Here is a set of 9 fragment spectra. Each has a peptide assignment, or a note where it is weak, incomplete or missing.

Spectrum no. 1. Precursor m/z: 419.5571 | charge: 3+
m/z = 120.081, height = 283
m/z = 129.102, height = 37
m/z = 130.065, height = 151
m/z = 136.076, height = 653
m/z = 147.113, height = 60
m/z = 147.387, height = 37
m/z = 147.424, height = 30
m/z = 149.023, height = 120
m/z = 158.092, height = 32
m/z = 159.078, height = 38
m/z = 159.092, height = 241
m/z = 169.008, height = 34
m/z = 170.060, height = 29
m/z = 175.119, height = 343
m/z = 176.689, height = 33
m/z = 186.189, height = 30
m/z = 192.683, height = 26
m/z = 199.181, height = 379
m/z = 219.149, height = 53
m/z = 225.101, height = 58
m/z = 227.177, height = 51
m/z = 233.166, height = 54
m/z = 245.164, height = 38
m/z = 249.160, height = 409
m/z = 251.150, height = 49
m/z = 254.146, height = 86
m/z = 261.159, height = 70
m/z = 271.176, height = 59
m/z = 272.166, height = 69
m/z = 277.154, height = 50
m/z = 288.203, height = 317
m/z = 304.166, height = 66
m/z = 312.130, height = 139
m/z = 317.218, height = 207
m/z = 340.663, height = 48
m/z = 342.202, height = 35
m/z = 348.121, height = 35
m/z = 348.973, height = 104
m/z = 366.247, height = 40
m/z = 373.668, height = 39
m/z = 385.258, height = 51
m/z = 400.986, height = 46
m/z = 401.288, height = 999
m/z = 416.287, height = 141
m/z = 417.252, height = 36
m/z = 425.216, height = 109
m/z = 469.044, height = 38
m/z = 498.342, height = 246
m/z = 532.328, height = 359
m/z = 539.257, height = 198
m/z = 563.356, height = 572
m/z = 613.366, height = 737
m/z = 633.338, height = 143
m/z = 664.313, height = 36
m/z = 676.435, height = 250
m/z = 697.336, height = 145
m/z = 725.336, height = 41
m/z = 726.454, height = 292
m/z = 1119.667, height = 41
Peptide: SSHLNWMIIR (0.99)
Formula: C56H89N17O14S | Calculated monoisotopic mass: 1255.6496 Da | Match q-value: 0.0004
Fragment annotation:
158.092 → y1-NH3
159.092 → imm. W
175.119 → y1
271.176 → y2-NH3
288.203 → y2
312.130 → b3
401.288 → y3
425.216 → b4
532.328 → y4
539.257 → b5
725.336 → b6

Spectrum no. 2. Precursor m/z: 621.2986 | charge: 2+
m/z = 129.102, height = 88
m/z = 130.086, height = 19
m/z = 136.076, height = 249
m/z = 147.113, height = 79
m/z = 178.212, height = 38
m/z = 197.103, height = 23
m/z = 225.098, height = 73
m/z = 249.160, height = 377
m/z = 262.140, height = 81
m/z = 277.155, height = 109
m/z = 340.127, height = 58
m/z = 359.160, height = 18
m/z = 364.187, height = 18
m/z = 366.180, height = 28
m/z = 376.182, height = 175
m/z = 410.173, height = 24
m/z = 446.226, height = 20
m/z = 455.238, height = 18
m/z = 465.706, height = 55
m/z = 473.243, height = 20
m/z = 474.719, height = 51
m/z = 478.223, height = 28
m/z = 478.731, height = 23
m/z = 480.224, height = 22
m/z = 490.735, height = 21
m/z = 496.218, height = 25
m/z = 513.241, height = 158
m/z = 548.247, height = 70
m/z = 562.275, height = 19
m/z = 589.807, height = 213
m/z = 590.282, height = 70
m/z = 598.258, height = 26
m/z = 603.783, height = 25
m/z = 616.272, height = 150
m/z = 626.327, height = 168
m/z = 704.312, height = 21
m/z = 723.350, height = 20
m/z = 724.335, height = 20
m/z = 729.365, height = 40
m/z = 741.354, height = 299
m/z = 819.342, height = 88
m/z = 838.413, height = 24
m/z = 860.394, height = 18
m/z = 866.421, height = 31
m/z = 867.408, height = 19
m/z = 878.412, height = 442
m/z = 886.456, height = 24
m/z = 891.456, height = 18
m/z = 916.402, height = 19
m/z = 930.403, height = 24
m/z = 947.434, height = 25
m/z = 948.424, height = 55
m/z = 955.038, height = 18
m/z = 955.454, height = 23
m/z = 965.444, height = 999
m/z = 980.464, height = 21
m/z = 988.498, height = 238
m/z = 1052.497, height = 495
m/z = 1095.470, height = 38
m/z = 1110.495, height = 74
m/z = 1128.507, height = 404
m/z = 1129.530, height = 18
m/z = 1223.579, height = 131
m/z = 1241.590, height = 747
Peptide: LYSHDLHNDK (0.99)
Formula: C54H80N16O18 | Calculated monoisotopic mass: 1240.5836 Da | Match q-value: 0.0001
Fragment annotation:
129.102 → y1-H2O
130.086 → y1-NH3
136.076 → imm. Y
147.113 → y1
197.103 → internal-SH-CO
225.098 → internal-SH
249.160 → a2
262.140 → y2
277.155 → b2
340.127 → internal-SHD
359.160 → y3-NH3
364.187 → b3
366.180 → internal-HDL
376.182 → y3
480.224 → internal-DLHN
490.735 → b8++
496.218 → y4-NH3
513.241 → y4
548.247 → b9++
598.258 → b5-H2O
616.272 → b5
626.327 → y5
723.350 → y6-H2O
729.365 → b6
741.354 → y6
860.394 → y7-H2O
866.421 → b7
878.412 → y7
947.434 → y8-H2O
948.424 → y8-NH3
965.444 → y8
980.464 → b8
1110.495 → y9-H2O
1128.507 → y9
1241.590 → precursor

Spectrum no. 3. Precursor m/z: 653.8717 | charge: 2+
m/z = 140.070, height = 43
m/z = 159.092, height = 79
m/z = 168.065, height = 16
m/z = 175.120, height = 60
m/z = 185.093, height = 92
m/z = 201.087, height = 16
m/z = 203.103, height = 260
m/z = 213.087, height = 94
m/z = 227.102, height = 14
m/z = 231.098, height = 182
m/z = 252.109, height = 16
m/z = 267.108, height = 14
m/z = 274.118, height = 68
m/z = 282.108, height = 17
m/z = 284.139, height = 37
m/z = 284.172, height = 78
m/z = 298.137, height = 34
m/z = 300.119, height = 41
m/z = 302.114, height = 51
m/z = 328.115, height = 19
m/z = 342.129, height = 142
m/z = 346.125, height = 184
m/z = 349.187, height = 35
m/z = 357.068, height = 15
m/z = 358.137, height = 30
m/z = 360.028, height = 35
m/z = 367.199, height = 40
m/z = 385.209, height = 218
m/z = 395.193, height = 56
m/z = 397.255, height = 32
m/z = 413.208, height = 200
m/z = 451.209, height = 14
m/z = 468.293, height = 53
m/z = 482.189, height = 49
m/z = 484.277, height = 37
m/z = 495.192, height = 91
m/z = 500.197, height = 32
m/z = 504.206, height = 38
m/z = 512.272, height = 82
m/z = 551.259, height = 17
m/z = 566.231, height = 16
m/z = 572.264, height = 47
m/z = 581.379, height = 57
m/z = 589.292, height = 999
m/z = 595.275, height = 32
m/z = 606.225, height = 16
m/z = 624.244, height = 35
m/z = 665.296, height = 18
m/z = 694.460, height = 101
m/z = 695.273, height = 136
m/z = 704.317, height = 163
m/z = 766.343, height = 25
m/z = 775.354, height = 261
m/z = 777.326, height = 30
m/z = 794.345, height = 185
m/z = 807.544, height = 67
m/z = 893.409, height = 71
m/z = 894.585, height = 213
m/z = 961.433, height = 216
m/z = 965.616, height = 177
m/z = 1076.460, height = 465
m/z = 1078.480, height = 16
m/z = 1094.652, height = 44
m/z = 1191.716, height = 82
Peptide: DPEASILLALHK (0.99)
Formula: C59H99N15O18 | Calculated monoisotopic mass: 1305.7293 Da | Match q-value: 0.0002
Fragment annotation:
185.093 → a2
213.087 → b2
284.172 → y2
298.137 → internal-PEA
342.129 → b3
397.255 → y3
468.293 → y4
482.189 → b5-H2O
500.197 → b5
581.379 → y5
595.275 → b6-H2O
694.460 → y6
807.544 → y7
894.585 → y8
965.616 → y9
1094.652 → y10
1191.716 → y11

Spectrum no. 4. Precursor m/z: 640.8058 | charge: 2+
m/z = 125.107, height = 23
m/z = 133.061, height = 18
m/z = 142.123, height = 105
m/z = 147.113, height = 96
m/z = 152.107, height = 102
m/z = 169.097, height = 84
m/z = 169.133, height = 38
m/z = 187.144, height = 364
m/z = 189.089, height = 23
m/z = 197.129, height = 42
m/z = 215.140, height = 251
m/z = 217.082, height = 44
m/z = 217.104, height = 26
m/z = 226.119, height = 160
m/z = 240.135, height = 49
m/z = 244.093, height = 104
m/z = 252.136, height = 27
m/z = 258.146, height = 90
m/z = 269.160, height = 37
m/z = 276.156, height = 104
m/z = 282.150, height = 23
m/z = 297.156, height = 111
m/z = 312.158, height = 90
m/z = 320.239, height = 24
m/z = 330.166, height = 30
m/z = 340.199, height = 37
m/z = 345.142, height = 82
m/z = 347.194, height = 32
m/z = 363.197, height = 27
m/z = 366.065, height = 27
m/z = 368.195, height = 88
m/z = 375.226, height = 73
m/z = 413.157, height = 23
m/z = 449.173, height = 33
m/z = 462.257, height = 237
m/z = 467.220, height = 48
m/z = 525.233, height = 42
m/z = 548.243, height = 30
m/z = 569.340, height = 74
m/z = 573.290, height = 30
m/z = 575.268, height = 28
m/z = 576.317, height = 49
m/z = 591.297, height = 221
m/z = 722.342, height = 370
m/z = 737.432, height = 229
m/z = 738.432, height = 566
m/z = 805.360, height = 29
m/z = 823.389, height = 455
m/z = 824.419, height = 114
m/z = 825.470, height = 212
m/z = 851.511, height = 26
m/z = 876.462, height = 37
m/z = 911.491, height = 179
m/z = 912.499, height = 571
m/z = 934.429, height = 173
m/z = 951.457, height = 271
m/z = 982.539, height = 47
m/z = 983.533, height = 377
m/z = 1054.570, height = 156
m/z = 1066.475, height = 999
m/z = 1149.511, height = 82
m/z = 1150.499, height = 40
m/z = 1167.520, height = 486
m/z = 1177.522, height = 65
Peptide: LTDQTMESVEK (0.99)
Formula: C52H89N13O22S | Calculated monoisotopic mass: 1279.5966 Da | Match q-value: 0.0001
Fragment annotation:
147.113 → y1
187.144 → a2
189.089 → internal-TD-CO
197.129 → b2-H2O
215.140 → b2
217.082 → internal-TD
244.093 → internal-DQ
258.146 → y2-H2O
276.156 → y2
312.158 → b3-H2O
330.166 → b3
345.142 → internal-TDQ
375.226 → y3
449.173 → internal-TMES
462.257 → y4
467.220 → y8-H2O++
525.233 → y9-NH3++
573.290 → y5-H2O
591.297 → y5
722.342 → y6
823.389 → y7
934.429 → y8-NH3
1066.475 → y9
1149.511 → y10-H2O
1150.499 → y10-NH3
1167.520 → y10

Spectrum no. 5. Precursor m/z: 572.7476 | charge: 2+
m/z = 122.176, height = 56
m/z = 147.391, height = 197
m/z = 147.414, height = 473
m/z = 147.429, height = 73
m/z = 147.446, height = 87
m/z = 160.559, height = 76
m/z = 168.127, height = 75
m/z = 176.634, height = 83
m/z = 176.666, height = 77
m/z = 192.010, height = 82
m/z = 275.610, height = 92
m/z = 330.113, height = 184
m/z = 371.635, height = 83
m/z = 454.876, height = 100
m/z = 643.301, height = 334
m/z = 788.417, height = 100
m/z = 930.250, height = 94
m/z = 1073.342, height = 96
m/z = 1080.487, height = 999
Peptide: [Gln->pyro-Glu]-QAM[Oxidation]ATHMAER (0.60)
Fragment annotation:
330.113 → b3
643.301 → y5

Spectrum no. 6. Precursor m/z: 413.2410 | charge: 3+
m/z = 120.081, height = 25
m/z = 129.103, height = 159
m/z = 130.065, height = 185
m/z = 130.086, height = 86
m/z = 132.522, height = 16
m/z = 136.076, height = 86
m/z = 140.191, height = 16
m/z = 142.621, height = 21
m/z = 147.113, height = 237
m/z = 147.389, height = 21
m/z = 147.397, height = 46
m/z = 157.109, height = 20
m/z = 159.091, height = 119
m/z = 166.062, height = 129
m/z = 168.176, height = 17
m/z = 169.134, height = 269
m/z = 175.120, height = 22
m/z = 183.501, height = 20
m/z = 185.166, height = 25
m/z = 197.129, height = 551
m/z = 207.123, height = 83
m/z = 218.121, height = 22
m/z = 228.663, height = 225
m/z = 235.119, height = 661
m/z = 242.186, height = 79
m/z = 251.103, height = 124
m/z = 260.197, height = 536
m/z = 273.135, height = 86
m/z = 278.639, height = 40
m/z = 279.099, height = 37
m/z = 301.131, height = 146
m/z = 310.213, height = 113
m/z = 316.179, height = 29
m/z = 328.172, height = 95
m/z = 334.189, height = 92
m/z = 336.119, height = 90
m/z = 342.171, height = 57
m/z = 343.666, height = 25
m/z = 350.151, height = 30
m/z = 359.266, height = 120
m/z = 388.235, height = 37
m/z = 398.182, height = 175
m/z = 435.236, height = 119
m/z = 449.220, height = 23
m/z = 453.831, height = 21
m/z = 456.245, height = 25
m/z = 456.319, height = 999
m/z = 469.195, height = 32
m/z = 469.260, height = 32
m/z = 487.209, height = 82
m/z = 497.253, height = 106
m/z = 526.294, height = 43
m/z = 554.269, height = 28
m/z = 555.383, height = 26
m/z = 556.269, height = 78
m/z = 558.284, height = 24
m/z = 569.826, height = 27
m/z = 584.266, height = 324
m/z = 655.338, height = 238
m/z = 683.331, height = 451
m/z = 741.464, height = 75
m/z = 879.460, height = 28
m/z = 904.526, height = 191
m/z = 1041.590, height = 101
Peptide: VPHYWVPVLK (0.50) or VPHYWVPVIK (0.50)
The I/L forms fit the peaks equally well.
Fragment annotation under the best match:
129.103 → y1-H2O
130.086 → y1-NH3
136.076 → imm. Y
147.113 → y1
159.091 → imm. W
169.134 → a2
197.129 → b2
207.123 → internal-PH-CO
228.663 → y4++
235.119 → internal-PH
242.186 → y2-H2O
260.197 → y2
273.135 → internal-HY-CO
301.131 → internal-HY
310.213 → internal-PVL
316.179 → b3-H2O
334.189 → b3
342.171 → b5++
350.151 → internal-YW
359.266 → y3
398.182 → internal-PHY
449.220 → internal-YWV
456.319 → y4
487.209 → internal-HYW
497.253 → b4
555.383 → y5
569.826 → y9++
584.266 → internal-PHYW
655.338 → a5
683.331 → b5
741.464 → y6
879.460 → b7
904.526 → y7
1041.590 → y8

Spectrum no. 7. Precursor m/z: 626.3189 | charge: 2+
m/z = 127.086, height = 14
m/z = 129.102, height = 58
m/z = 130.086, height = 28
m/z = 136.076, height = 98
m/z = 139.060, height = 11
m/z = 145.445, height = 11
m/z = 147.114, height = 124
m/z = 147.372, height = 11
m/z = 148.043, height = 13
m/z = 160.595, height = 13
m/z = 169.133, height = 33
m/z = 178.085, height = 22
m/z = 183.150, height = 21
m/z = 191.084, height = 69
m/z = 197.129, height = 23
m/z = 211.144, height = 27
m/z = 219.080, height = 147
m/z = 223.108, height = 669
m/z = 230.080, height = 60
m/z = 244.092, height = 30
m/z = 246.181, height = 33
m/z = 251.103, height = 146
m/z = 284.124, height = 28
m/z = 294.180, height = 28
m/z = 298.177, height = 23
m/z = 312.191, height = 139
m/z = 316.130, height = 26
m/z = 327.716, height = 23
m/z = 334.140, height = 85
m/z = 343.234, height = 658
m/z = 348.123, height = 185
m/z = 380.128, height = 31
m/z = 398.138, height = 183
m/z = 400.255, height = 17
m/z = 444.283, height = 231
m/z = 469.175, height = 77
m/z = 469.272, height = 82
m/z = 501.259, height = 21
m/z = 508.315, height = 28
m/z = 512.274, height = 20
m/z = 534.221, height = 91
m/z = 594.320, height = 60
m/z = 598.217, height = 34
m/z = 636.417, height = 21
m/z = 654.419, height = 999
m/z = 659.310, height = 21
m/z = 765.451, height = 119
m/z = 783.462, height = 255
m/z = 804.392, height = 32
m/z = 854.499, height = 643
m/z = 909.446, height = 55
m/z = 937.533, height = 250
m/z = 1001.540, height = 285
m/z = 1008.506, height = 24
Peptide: SYM[Oxidation]AEPITPVK (0.99)
Formula: C56H90N12O18S | Calculated monoisotopic mass: 1250.6217 Da | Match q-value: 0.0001
Fragment annotation:
129.102 → y1-H2O
130.086 → y1-NH3
136.076 → imm. Y
147.114 → y1
169.133 → internal-PV-CO
183.150 → internal-PI-CO
191.084 → internal-M[Oxidation]A-CO
197.129 → internal-PV
211.144 → internal-PI
219.080 → internal-M[Oxidation]A
223.108 → a2
246.181 → y2
251.103 → b2
294.180 → internal-PIT-H2O
298.177 → internal-TPV
312.191 → internal-PIT
327.716 → y6++
334.140 → b3-CH4SO
343.234 → y3
348.123 → internal-M[Oxidation]AE
380.128 → b3-H2O
398.138 → b3
444.283 → y4
469.175 → b4
508.315 → internal-PITPV
534.221 → b5-CH4SO
594.320 → precursor-CH4SO++
598.217 → b5
654.419 → y6
765.451 → y7-H2O
783.462 → y7
854.499 → y8
937.533 → y9-CH4SO
1001.540 → y9

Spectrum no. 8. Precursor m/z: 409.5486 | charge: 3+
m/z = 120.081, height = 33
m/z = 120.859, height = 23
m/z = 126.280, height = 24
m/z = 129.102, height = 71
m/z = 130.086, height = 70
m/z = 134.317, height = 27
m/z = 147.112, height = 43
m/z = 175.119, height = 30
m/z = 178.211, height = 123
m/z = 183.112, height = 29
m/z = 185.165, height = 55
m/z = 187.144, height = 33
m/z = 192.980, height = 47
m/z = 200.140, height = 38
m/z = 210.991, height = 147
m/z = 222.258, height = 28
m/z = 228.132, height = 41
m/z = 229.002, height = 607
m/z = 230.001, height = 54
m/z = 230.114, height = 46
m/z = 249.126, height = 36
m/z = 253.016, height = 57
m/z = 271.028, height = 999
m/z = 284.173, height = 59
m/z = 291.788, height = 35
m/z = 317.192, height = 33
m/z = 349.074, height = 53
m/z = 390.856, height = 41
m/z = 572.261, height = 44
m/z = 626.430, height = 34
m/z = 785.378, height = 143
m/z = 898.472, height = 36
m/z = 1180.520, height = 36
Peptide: TQVLNVC[Carbamidomethyl]QHK (0.90)
Formula: C51H87N17O16S | Calculated monoisotopic mass: 1225.6237 Da | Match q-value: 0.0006
Fragment annotation:
129.102 → y1-H2O
130.086 → y1-NH3
147.112 → y1
230.114 → b2
284.173 → y2
572.261 → y4
785.378 → y6
898.472 → y7

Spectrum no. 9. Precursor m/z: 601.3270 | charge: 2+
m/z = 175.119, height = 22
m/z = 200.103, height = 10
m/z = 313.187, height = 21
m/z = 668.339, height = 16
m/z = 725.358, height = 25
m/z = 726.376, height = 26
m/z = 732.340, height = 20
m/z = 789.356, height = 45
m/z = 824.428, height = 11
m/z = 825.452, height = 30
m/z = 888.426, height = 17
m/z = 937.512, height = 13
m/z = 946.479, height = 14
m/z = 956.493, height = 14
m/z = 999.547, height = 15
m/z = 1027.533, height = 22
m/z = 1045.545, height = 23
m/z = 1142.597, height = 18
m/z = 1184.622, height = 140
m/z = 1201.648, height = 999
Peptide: RVNENLVMAR (0.90)
Formula: C49H88N18O15S | Calculated monoisotopic mass: 1200.6397 Da | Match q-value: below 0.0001
Fragment annotation:
175.119 → y1
726.376 → b6
825.452 → b7
946.479 → y8
956.493 → b8
1027.533 → b9
1045.545 → y9
1201.648 → precursor

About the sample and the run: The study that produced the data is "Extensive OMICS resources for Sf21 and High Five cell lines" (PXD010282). The study's record names Spodoptera frugiperda and Trichoplusia ni. Cleavage enzyme: trypsin. Fragment m/z values are singly charged equivalents where a charge could be assigned, and as recorded otherwise.